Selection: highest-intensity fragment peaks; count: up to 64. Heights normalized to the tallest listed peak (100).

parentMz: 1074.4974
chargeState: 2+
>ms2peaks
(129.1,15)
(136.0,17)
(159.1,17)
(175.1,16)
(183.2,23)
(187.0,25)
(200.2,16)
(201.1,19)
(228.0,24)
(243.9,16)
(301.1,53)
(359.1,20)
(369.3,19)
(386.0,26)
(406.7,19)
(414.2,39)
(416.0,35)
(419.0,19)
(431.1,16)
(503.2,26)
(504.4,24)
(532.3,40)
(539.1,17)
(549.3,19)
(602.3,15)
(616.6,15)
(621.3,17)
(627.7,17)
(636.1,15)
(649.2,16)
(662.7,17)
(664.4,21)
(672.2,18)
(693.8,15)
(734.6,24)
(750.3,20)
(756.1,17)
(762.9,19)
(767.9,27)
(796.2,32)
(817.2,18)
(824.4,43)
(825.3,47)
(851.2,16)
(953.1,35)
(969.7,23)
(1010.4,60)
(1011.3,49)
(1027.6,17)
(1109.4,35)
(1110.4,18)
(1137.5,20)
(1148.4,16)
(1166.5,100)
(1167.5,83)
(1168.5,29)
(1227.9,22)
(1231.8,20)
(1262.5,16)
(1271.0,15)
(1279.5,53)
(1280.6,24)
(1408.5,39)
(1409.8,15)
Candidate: GENLYYEIGVGEGTYSGPSR, probability 99%
Formula: C94H138N24O34 | Monoisotopic mass: 2146.9807 Da | Share of listed intensity explained: 49% | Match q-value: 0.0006 | From protein: Rho GTPase-activating protein 33 (Arhgap33, D4A9G6) | Protein's organism: Rattus norvegicus | Neutral mass: 2146.980 Da | Residues whose order the peaks leave open: G1-E2, G13-Y15, P18-S19
Fragment annotation: 175.1 is y1, 359.1 is y3, 416.0 is y4, 503.2 is y5, 824.4 is y8, 953.1 is y9, 1010.4 is y10, 1109.4 is y11, 1166.5 is y12, 1279.5 is y13, 1408.5 is y14, 187.0 is b2, 301.1 is b3, 414.2 is b4, 649.2 is y6-NH3, 750.3 is y7-NH3, 1262.5 is y13-NH3, 851.2 is b7-H2O, 159.1 is a2, 549.3 is a5, 136.0 is immonium Y, 1110.4 is y11 isotope, 1167.5 is y12 isotope, 1280.6 is y13 isotope

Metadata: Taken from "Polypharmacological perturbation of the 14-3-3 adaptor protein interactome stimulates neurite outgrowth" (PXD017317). Sample species: Rattus norvegicus. Proteins were digested with trypsin. Analysis was carried out on Orbitrap Fusion. The fragment scans are low resolution (about ±0.5 m/z).